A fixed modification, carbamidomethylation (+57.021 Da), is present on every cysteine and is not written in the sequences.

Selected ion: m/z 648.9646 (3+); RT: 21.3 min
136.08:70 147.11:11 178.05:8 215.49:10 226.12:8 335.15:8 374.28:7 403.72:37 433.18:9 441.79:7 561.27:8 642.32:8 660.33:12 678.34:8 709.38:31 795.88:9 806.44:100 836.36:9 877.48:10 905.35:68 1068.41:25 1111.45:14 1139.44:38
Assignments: 136.08 [imm(Y)], 147.11 [y1], 226.12 [APG internal], 374.28 [y3], 403.72 [y7++], 561.27 [PGYDK internal], 660.33 [PGYDKV internal], 709.38 [y6], 806.44 [y7], 877.48 [y8], 905.35 [b8], 1068.41 [b9], 1111.45 [a10], 1139.44 [b10]
Candidate sequences:
  GSCERDAQ[Deamidated]YAPGYDKVK	good, 85%
Chemical formula: C82H125N23O30S; Monoisotopic mass: 1943.8683 Da; Error: +1.9 ppm; Matched intensity: 85%; Bonds covered: 6 of 16; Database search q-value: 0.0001; Taxon: Homo sapiens; Measured neutral mass: 1943.872 Da; Stretches of unproven order: G1-Q8, G12-D14, K15-V16

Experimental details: Species sampled: Homo sapiens. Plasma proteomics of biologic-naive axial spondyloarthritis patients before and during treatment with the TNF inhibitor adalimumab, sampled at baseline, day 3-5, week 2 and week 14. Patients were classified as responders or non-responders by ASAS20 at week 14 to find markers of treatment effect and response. Experimental condition: material: depleted plasma; treatment: adalimumab; clinical group: axial spondyloarthritis, non-responder. The proteins underwent trypsin digestion. For these measurements the instrument was Q Exactive HF.